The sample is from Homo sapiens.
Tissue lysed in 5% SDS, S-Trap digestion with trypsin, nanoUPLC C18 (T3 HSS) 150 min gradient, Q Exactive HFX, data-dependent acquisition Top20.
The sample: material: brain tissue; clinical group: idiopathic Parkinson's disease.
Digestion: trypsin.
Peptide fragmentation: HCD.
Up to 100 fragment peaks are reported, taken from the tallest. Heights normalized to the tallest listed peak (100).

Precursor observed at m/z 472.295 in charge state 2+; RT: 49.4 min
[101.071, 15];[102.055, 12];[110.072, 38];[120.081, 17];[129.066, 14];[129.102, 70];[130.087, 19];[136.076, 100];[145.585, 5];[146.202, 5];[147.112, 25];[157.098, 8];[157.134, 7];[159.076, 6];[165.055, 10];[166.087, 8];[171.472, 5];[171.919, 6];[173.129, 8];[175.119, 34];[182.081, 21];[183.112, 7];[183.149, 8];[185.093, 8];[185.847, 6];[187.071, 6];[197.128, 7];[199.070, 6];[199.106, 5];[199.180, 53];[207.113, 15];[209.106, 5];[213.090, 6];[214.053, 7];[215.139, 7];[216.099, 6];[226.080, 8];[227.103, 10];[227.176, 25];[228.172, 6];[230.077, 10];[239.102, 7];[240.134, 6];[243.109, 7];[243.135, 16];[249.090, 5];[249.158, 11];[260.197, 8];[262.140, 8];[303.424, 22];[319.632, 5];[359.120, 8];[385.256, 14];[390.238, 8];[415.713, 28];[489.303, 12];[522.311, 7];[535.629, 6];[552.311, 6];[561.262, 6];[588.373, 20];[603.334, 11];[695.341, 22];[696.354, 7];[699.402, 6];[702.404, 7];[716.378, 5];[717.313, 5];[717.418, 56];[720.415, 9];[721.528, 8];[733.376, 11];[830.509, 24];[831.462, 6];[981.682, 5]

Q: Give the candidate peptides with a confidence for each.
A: {"ILEVVKDK": "very strong, 99%"}

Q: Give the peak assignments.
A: y1 at 147.112, y2 at 262.140, y3 at 390.238, y4 at 489.303, y5 at 588.373, y6 at 717.418, y7 at 830.509, b2 at 227.176, y1-18 at 129.102, y1-17 at 130.087, y6-18 at 699.402, a2 at 199.180, Imm-E at 102.055

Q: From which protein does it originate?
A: Cytochrome c oxidase subunit 5A, mitochondrial (COX5A, P20674), residues 108 to 115.